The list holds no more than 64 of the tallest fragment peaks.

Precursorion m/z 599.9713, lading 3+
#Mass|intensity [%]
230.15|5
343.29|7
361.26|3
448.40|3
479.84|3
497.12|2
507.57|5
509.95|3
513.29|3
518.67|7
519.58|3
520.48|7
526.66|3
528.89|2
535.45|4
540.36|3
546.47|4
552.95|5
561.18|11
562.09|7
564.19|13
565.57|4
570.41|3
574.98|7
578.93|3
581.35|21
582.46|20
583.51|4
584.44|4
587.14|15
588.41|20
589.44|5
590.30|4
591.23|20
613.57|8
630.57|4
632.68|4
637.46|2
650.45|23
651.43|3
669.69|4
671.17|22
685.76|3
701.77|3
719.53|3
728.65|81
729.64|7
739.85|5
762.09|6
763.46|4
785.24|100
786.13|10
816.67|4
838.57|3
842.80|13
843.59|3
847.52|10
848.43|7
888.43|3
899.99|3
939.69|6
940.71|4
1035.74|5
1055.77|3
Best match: NDLDDVLHLIDSSVSR, almost certain, 99%
Modified residues: none; Precursor error: +0.9 ppm; Explained intensity: 51%; Cleavages seen: 12 of 15; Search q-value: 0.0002; Protein's organism: Selaginella moellendorffii; Measured neutral mass: 1796.892 Da; Residues whose order the peaks leave open: H8-L9, V14-R16
Explained peaks: 361.26 y3 +VSR | 448.40 y4 +S | 535.45 y5 +S | 650.45 y6 +D | 763.46 y7 +I | 507.57 y9^2+ +HL | 564.19 y10^2+ +L | 613.57 y11^2+ +V | 671.17 y12^2+ +D | 728.65 y13^2+ +D | 785.24 y14^2+ +L | 842.80 y15^2+ +D | 230.15 b2 +ND | 1035.74 b9 | 574.98 b10^2+ +I | 651.43 y6 iso1

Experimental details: Sample species: Selaginella moellendorffii. The sample: run type: fraction series; material: green tissue; extract: native protein extract, size exclusion chromatography; fraction: SEC fraction 12. The protein sample was treated with trypsin for digestion. Data acquired on Orbitrap Fusion Lumos. Fragment tolerance: 0.5 m/z.